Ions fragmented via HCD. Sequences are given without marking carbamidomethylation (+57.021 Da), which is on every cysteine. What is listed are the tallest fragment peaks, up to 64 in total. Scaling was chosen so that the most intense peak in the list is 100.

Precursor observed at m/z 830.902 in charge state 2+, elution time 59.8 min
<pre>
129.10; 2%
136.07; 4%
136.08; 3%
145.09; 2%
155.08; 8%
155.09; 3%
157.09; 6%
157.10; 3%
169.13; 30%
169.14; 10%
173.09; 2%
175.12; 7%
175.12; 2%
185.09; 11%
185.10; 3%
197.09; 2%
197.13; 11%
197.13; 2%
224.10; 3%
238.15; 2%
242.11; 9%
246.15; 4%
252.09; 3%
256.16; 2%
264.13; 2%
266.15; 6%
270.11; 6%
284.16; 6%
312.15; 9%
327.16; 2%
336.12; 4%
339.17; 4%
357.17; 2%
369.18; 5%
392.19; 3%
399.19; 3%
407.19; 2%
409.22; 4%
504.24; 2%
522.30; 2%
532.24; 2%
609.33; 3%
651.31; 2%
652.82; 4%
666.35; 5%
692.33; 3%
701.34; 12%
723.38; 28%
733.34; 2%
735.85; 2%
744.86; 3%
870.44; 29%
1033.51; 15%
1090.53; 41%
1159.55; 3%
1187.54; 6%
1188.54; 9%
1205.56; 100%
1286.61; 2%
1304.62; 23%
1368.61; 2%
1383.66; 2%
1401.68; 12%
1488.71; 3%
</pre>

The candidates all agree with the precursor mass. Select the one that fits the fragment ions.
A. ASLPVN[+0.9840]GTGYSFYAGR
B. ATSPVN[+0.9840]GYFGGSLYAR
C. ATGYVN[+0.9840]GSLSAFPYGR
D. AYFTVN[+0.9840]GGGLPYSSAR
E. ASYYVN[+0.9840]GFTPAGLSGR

Choice B (ATSPVN[+0.9840]GYFGGSLYAR). Matched b and y ion counts: 1 for A, 19 for B, 4 for C, 2 for D and 1 for E.

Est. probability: 99%
Identified fragments: a2+ = 145.09, b2-H2O+ = 155.08, b2+ = 173.09, y1+ = 175.12, b3-H2O+ = 242.11, y2+ = 246.15, internal-SPV-H2O = 266.15, internal-SPV = 284.16, internal-PVN[+0.9840] = 312.15, internal-N[+0.9840]GY = 336.12, b4-H2O+ = 339.17, b4+ = 357.17, internal-PVN[+0.9840]G = 369.18, y3-NH3+ = 392.19, internal-SPVN[+0.9840] = 399.19, y3+ = 409.22, y4+ = 522.30, internal-PVN[+0.9840]GY = 532.24, y5+ = 609.33, y12++ = 652.82, y6+ = 666.35, y13-H2O++ = 692.33, y13++ = 701.34, y7+ = 723.38, y14-H2O++ = 735.85, y14++ = 744.86, y8+ = 870.44, y9+ = 1033.51, y10+ = 1090.53, y11-H2O+ = 1187.54, y11-NH3+ = 1188.54, y11+ = 1205.56, y12-H2O+ = 1286.61, y12+ = 1304.62, y13-H2O+ = 1383.66, y13+ = 1401.68, y14+ = 1488.71